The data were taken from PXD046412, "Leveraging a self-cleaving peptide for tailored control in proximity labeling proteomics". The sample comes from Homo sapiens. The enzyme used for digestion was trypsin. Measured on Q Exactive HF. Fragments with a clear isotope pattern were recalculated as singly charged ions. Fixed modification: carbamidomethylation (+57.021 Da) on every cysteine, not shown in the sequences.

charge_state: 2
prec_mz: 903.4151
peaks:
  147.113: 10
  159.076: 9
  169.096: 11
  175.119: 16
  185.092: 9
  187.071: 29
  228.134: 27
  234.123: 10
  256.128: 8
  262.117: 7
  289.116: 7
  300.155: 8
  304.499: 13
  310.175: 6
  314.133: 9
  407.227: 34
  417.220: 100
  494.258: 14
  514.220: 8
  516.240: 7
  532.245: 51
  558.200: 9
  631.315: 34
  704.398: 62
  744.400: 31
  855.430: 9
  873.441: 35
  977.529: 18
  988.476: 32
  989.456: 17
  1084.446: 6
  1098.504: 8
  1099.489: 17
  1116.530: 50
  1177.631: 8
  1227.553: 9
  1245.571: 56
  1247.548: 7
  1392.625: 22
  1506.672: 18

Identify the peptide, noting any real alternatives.
GELNFEQDELVDGGQR
How sure: very high, 99%

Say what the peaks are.
* 159.076 = a2
* 175.119 = y1
* 187.071 = b2
* 228.134 = int. LN
* 234.123 = int. NF-CO
* 262.117 = int. NF
* 300.155 = b3
* 417.220 = y4
* 532.245 = y5
* 631.315 = y6
* 744.400 = y7
* 855.430 = y8-H2O
* 873.441 = y8
* 988.476 = y9
* 1098.504 = y10-H2O
* 1099.489 = y10-NH3
* 1116.530 = y10
* 1227.553 = y11-H2O
* 1245.571 = y11
* 1392.625 = y12
* 1506.672 = y13

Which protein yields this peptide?
PC-esterase domain-containing protein 1B (PCED1B, Q96HM7), residues 52 to 67.

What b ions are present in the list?
b2 and b3.

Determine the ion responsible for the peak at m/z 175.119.
The signal at m/z 175.119 is annotated y1: the last residue (R), charge 1+.

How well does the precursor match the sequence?
By calculation the m/z is 903.4187, which means an error of -3.9 ppm.